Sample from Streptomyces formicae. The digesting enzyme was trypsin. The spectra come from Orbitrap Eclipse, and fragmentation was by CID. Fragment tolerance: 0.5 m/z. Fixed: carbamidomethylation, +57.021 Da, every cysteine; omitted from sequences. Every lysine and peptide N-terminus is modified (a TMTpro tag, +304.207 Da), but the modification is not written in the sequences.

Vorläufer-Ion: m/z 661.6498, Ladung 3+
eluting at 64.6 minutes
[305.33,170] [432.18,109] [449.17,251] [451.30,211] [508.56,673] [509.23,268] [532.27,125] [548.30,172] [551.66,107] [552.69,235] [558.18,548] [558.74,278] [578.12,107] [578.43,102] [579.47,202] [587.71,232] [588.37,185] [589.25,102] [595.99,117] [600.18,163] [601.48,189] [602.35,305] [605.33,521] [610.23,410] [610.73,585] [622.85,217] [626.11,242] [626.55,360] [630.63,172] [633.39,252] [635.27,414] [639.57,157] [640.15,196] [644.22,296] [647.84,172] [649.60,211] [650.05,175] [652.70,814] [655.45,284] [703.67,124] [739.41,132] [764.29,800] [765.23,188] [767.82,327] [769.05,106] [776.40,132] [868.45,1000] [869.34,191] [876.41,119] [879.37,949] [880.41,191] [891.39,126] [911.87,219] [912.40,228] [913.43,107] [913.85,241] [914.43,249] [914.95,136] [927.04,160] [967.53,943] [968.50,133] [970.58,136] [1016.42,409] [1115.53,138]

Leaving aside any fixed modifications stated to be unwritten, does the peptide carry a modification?
No, none to report.

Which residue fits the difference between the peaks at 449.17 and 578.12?
The gap equals 128.95 and corresponds to glutamate (E), which has a residue mass of 129.04.

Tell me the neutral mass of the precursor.
That works out to 1981.928 Da: (m/z − 1.00728) × 3.

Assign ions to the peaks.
{"449.17": "y(4)", "578.12": "y(5) +E", "764.29": "y(6) +W", "879.37": "y(7) +D", "1016.42": "y(8) +H", "508.56": "y(8)²⁺", "1115.53": "y(9) +V", "558.18": "y(9)²⁺", "622.85": "y(10)²⁺ +E", "739.41": "b(4)", "868.45": "b(5) +E", "967.53": "b(6) +V", "610.73": "b(8)²⁺ +HD", "703.67": "b(9)²⁺ +W", "767.82": "b(10)²⁺ +E", "876.41": "b(12)²⁺ +CG", "432.18": "y(4)-NH3", "601.48": "b(8)-H2O²⁺", "765.23": "y(6) iso1", "869.34": "b(5) iso1", "880.41": "y(7) iso1", "968.50": "b(6) iso1"}

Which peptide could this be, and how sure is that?
YASIEVHDWECGGR, probability 0.99

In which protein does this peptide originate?
YCII-related domain-containing protein (KY5_0721c, A0A291Q1Z3), residues 168 to 181.

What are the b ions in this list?
b4, b5, b6, b8, b9, b10 and b12.